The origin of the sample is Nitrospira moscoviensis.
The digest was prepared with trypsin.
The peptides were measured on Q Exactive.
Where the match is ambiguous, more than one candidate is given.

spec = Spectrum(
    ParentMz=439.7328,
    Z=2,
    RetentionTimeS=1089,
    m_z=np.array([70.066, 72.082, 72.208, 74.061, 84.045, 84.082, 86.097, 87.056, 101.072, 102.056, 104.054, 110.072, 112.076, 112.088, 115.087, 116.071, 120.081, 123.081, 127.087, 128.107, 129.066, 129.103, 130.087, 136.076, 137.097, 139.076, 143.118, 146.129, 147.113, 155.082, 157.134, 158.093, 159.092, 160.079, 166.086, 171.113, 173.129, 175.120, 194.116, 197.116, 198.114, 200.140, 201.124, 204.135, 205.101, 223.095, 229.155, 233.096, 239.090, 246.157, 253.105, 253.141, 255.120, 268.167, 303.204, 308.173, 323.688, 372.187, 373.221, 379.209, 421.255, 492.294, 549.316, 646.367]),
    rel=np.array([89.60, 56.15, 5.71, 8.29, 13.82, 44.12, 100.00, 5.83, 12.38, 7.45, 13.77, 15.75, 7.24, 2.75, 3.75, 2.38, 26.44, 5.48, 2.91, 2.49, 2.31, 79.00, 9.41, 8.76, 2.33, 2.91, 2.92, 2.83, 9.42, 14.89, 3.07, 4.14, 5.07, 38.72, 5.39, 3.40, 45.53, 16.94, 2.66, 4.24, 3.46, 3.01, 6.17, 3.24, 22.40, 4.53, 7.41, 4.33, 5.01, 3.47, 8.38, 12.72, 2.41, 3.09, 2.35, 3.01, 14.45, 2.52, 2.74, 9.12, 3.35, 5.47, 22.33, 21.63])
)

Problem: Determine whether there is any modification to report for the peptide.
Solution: None.

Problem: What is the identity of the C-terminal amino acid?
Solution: Arginine, i.e. R.

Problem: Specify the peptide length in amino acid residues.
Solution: A total of 8 residues.

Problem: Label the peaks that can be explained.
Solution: 86.097 = L/I immonium, 70.066 = P immonium, 120.081 = F immonium, 205.101 = a2, 549.316 = y5, 646.367 = y6, 175.120 = y1, 155.082 = int. PG, 323.688 = y6++, 104.054 = M immonium, 379.209 = y3, 74.061 = T immonium, 492.294 = y4, 233.096 = b2, 158.093 = y1-NH3, 171.113 = int. GI, 268.167 = int. PGI, 143.118 = int. GI-CO, 127.087 = int. PG-CO, 112.088 = R-NH3 immonium

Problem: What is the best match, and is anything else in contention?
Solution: MTPGIGFR (near certain)